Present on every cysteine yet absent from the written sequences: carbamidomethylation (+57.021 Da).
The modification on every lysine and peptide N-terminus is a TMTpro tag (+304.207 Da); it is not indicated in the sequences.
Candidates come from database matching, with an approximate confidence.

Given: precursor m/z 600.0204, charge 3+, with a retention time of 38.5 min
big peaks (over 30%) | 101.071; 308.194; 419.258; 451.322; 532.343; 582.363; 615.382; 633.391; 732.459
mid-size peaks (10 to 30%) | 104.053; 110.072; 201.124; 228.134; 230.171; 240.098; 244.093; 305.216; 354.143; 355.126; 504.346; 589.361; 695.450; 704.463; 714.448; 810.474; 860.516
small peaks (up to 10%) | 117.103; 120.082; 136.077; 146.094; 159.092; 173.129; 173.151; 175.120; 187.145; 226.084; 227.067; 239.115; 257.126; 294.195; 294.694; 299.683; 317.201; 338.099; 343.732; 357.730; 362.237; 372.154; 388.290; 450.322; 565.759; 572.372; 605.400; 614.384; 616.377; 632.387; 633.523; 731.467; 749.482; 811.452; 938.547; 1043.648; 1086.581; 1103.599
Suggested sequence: NLTVQQDIMK (99%)
Elemental formula: C66[13C]14H138N16[15N]4O23S
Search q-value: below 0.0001
From protein: Hydroxyacylglutathione hydrolase, mitochondrial (Hagh, Q99KB8)
Protein positions: 42-51
Protein's organism: Mus musculus
Order not shown by the fragments: none
Identified fragments: immonium Q at 101.07, immonium M at 104.05, int(TV-CO) at 173.13, int(TV) at 201.12, int(VQ) at 228.13, int(QD) at 244.09, int(QQ) at 257.13, cleaved tag at 305.22, int(QQD) at 372.15, b1 at 419.26, y1 at 451.32, a2 at 504.35, b2 at 532.34, y2 at 582.36, a3 at 605.40, b3-H2O at 615.38, b3 at 633.39, y3 at 695.45, a4 at 704.46, b4-H2O at 714.45, b4 at 732.46, y4 at 810.47, b5 at 860.52, b7-NH3 at 1086.58, b7 at 1103.60

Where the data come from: Source species: Mus musculus. Sample details: material: medial prefrontal cortex. The proteins had been digested by trypsin. MS/MS acquired on Orbitrap Fusion Lumos.